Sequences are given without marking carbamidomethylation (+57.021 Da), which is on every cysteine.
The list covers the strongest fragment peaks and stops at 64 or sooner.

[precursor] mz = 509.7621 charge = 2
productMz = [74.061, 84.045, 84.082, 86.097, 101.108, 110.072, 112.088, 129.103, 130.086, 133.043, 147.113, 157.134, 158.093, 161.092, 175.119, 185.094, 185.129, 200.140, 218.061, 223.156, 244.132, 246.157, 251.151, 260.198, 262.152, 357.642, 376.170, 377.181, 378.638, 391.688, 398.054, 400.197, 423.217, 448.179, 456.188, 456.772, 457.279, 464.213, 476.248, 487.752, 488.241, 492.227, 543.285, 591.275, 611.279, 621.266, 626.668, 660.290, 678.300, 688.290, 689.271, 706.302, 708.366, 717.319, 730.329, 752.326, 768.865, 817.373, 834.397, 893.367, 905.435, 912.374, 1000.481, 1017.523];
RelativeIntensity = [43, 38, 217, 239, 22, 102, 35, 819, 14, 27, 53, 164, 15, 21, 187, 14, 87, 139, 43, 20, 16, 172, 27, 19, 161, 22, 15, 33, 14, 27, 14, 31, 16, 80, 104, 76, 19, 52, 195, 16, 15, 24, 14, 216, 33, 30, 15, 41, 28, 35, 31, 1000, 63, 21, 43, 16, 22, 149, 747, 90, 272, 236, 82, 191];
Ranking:
- LAKN[Deamidated]DTEAR 0.99
Modified residues: deamidation on N4
Formula: C41H71N13O17
Calculated mass: 1017.5091 Da
Precursor error: +0.5 ppm
Share of listed intensity explained: 59%
Cleavages seen: 7 of 8
Neutral mass: 1017.510 Da
Order not shown by the fragments: T6-E7
Peak assignments: [(74.061, "immonium T"), (84.045, "immonium E-H2O"), (84.082, "immonium K-NH3"), (86.097, "immonium L/I"), (101.108, "immonium K"), (112.088, "immonium R-NH3"), (157.134, "a2"), (158.093, "y1-NH3"), (175.119, "y1"), (185.129, "b2"), (200.140, "int AK"), (244.132, "int KN[Deamidated]"), (246.157, "y2"), (476.248, "y4"), (543.285, "b5"), (591.275, "y5"), (688.290, "y6-H2O"), (689.271, "y6-NH3"), (706.302, "y6"), (817.373, "y7-NH3"), (834.397, "y7"), (905.435, "y8")]

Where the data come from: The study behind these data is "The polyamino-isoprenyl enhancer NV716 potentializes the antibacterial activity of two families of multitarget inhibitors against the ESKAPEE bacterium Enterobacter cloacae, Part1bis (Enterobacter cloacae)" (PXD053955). Taxonomy: Enterobacter cloacae. Conditions of this sample: strain: ATCC 23355; material: cell lysate; extract: streptavidin enrichment of click-labelled proteins. Protease: trypsin. Instrument of acquisition: Q Exactive Plus. Where isotope peaks gave a fragment's charge, it was converted to its singly charged m/z.